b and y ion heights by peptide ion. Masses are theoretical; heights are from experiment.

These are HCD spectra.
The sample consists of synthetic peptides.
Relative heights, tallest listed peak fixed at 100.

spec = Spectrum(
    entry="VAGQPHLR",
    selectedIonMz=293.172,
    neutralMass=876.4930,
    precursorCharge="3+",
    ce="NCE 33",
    mz_array=np.array([171.1128, 175.1190, 213.1346, 261.6610, 288.2030, 425.2619, 522.3147, 650.3733, 707.3947]),
    intensity_array=np.array([3, 34, 11, 14, 25, 33, 100, 2, 4]),
    annotation=["b2", "y1", "y3++", "y4++", "y2", "y3", "y4", "y5", "y6"]
)

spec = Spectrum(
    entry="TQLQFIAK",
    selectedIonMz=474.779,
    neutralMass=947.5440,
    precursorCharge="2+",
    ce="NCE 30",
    mz_array=np.array([147.1128, 218.1499, 230.1135, 331.2340, 343.1976, 478.3024, 606.3610, 618.3246, 719.4450, 847.5036]),
    intensity_array=np.array([15, 24, 58, 13, 6, 26, 25, 3, 100, 6]),
    annotation=["y1", "y2", "b2", "y3", "b3", "y4", "y5", "b5", "y6", "y7"]
)

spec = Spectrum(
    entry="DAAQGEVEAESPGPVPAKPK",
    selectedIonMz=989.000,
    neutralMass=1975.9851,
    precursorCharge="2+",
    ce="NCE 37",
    mz_array=np.array([147.1128, 187.0713, 244.1656, 258.1085, 372.2605, 386.1670, 443.1885, 540.3504, 572.2311, 671.2995, 736.4716, 793.4930, 890.5458, 977.5778, 1106.6205, 1177.6576, 1306.7002, 1405.7686, 1591.8326]),
    intensity_array=np.array([6, 68, 49, 40, 17, 15, 12, 100, 13, 6, 12, 7, 62, 31, 14, 21, 29, 16, 16]),
    annotation=["y1", "b2", "y2", "b3", "y3", "b4", "b5", "y5", "b6", "b7", "y7", "y8", "y9", "y10", "y11", "y12", "y13", "y14", "y16"]
)

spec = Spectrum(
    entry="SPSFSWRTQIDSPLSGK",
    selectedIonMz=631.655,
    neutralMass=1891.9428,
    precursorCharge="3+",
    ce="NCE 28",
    mz_array=np.array([147.1128, 185.0921, 204.1343, 272.1241, 291.1663, 419.1925, 501.3031, 539.2593, 588.3351, 601.3304, 653.3148, 694.3701, 703.3621, 737.8860, 811.4203, 816.4462, 854.9363, 903.4626, 1045.5524, 1387.7328]),
    intensity_array=np.array([20, 39, 9, 11, 9, 4, 6, 2, 15, 8, 3, 23, 13, 75, 47, 6, 100, 7, 2, 2]),
    annotation=["y1", "b2", "y2", "b3", "y3", "b4", "y5", "b9++", "y6", "y11++", "b11++", "y12++", "y7", "y13++", "y14++", "y8", "y15++", "y16++", "y10", "y12"]
)

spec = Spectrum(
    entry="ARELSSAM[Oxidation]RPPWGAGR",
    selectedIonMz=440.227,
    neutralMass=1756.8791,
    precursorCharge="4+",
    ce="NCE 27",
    mz_array=np.array([175.1190, 179.0977, 180.6031, 228.1455, 232.1404, 279.1557, 303.1775, 322.1692, 322.6718, 340.1748, 357.1881, 358.1903, 360.1990, 370.6956, 372.1907, 372.5257, 401.2014, 448.7461, 466.9031, 467.9067, 470.2722, 509.7585, 522.2638, 546.2783, 557.3042, 557.7823, 558.2849, 601.2984, 643.3311, 644.3362, 644.8144, 699.8510, 715.3734, 728.3617, 740.3839]),
    intensity_array=np.array([4, 2, 2, 3, 8, 7, 8, 2, 2, 6, 33, 5, 64, 7, 9, 7, 7, 24, 2, 2, 35, 12, 100, 12, 26, 60, 31, 48, 3, 21, 10, 3, 4, 2, 9]),
    annotation=["y1", "b3++", "y4++", "b2", "y2", "b5++", "y3", "y6++", "b6++", "b9+++", "b3", "b7++", "y4", "y7++", "y10+++", "b10+++", "y11+++", "y8++", "b12+++", "y13+++", "b4", "b9++", "y9++", "y5", "b5", "y10++", "b10++", "y11++", "y6", "b6", "y12++", "b12++", "b7", "b13++", "y7"]
)

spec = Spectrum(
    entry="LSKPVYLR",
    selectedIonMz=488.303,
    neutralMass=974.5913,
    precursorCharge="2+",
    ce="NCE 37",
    mz_array=np.array([175.1190, 201.1234, 288.2030, 324.1974, 388.2449, 451.2664, 550.3348, 647.3875, 775.4825, 862.5145]),
    intensity_array=np.array([11, 2, 2, 8, 3, 8, 7, 100, 5, 6]),
    annotation=["y1", "b2", "y2", "y5++", "y6++", "y3", "y4", "y5", "y6", "y7"]
)

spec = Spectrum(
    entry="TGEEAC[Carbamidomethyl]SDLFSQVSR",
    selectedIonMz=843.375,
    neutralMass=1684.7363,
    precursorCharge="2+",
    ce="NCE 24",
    mz_array=np.array([159.0764, 175.1190, 262.1510, 288.1190, 361.2194, 417.1616, 488.1987, 489.2780, 576.3100, 599.7797, 635.2982, 648.2294, 699.8195, 723.3784, 735.2614, 764.3408, 792.8516, 836.4625, 850.2883, 951.4894, 963.3724, 1038.5215, 1110.4408, 1197.4729, 1198.5521, 1269.5892, 1325.5314, 1398.6318, 1424.5999, 1511.6318]),
    intensity_array=np.array([13, 12, 47, 32, 30, 40, 43, 21, 87, 4, 4, 22, 8, 71, 8, 10, 5, 36, 21, 35, 20, 85, 19, 5, 100, 55, 5, 15, 9, 1]),
    annotation=["b2", "y1", "y2", "b3", "y3", "b4", "b5", "y4", "y5", "y10++", "y11++", "b6", "y12++", "y6", "b7", "y13++", "y14++", "y7", "b8", "y8", "b9", "y9", "b10", "b11", "y10", "y11", "b12", "y12", "b13", "b14"]
)

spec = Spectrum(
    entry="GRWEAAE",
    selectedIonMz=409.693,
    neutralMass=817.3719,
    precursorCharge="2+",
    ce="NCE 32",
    mz_array=np.array([148.0604, 214.1299, 219.0975, 400.2092, 529.2518, 600.2889, 671.3260]),
    intensity_array=np.array([100, 16, 23, 5, 70, 76, 39]),
    annotation=["y1", "b2", "y2", "b3", "b4", "b5", "b6"]
)

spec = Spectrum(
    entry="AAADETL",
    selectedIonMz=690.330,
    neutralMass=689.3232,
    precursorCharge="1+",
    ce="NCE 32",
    mz_array=np.array([132.1019, 143.0815, 214.1186, 233.1496, 329.1456, 458.1881, 559.2358]),
    intensity_array=np.array([34, 100, 39, 78, 97, 60, 31]),
    annotation=["y1", "b2", "b3", "y2", "b4", "b5", "b6"]
)

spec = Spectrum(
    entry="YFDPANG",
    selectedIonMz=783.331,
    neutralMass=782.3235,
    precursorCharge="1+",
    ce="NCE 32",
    mz_array=np.array([190.0822, 261.1194, 311.1390, 358.1721, 426.1660, 473.1991, 594.2559]),
    intensity_array=np.array([25, 13, 8, 100, 30, 16, 7]),
    annotation=["y2", "y3", "b2", "y4", "b3", "y5", "b5"]
)

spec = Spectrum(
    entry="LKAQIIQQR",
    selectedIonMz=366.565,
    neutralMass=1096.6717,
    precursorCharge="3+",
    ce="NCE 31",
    mz_array=np.array([175.1190, 242.1863, 272.6637, 303.1775, 313.2234, 431.2361, 441.2820, 492.8011, 544.3202, 554.3661, 657.4042, 785.4628, 856.4999]),
    intensity_array=np.array([26, 7, 1, 18, 2, 100, 21, 5, 34, 17, 5, 2, 4]),
    annotation=["y1", "b2", "y4++", "y2", "b3", "y3", "b4", "y8++", "y4", "b5", "y5", "y6", "y7"]
)

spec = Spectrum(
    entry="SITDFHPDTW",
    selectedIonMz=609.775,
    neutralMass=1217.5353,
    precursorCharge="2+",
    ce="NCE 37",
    mz_array=np.array([201.1234, 205.0972, 302.1711, 306.1448, 417.1980, 421.1718, 518.2245, 564.2664, 655.2834, 802.3519, 913.4050, 917.3788, 1018.4265]),
    intensity_array=np.array([72, 45, 5, 55, 6, 5, 100, 2, 20, 21, 4, 12, 50]),
    annotation=["b2", "y1", "b3", "y2", "b4", "y3", "y4", "b5", "y5", "y6", "b8", "y7", "y8"]
)

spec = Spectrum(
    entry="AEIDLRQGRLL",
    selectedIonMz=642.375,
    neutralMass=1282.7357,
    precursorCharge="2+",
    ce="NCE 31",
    mz_array=np.array([132.1019, 201.0870, 245.1860, 371.7378, 428.2798, 429.1980, 485.7932, 520.2858, 542.3353, 698.3832]),
    intensity_array=np.array([3, 12, 5, 10, 100, 4, 5, 15, 31, 4]),
    annotation=["y1", "b2", "y2", "y6++", "y7++", "b4", "y8++", "b9++", "y9++", "b6"]
)